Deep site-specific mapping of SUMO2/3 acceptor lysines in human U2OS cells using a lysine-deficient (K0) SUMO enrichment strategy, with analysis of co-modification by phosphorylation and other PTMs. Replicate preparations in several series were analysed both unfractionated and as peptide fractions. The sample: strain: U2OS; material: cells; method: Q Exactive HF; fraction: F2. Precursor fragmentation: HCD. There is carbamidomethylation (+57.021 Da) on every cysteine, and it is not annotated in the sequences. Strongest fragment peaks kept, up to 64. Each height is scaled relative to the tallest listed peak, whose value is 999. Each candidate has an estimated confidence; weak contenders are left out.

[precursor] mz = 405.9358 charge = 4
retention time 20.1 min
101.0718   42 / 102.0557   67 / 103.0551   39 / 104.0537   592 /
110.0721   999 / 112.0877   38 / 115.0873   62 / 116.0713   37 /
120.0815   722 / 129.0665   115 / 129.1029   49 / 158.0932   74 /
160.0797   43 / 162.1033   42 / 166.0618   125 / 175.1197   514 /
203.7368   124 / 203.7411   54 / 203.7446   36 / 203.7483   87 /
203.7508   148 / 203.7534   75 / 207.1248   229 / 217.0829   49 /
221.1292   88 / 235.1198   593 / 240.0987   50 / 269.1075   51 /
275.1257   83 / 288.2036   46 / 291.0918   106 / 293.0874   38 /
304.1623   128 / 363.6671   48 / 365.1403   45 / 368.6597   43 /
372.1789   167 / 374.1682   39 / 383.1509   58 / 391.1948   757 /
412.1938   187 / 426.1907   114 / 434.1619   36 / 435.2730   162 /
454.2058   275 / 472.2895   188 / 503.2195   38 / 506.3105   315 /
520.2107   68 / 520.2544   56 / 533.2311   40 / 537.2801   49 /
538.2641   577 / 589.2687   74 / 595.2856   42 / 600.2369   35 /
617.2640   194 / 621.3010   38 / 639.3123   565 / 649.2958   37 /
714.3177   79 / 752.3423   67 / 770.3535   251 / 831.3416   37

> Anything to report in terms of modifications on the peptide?
No modification to report.

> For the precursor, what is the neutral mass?
Mass (neutral) 1619.714 Da, computed as (m/z − 1.00728) × 4.

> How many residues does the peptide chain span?
13 residues in total.

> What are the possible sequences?
PHHMNPHMTFSER 0.99

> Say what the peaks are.
immonium E at 102.0557, immonium M at 104.0537, immonium H at 110.0721, immonium R-NH3 at 112.0877, immonium F at 120.0815, y1-NH3 at 158.0932, y1 at 175.1197, a2 at 207.1248, SE internal at 217.0829, b2 at 235.1198, HM internal at 269.1075, HH internal at 275.1257, y2 at 304.1623, b3 at 372.1789, y3-NH3 at 374.1682, HMN internal at 383.1509, y3 at 391.1948, b7^2 at 426.1907, y7^2 at 454.2058, b4 at 503.2195, HHMN internal at 520.2107, y4-H2O at 520.2544, b9-H2O^2 at 533.2311, y4 at 538.2641, a5 at 589.2687, b5-NH3 at 600.2369, b5 at 617.2640, y5-H2O at 621.3010, y5 at 639.3123, b6 at 714.3177, y6-H2O at 752.3423, y6 at 770.3535

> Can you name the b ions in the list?
b2, b3, b4, b5, b6 and b7.

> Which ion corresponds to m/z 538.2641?
m/z: 538.2641 | Ion: y4 | Description: the last 4 residues (FSER), charge 1+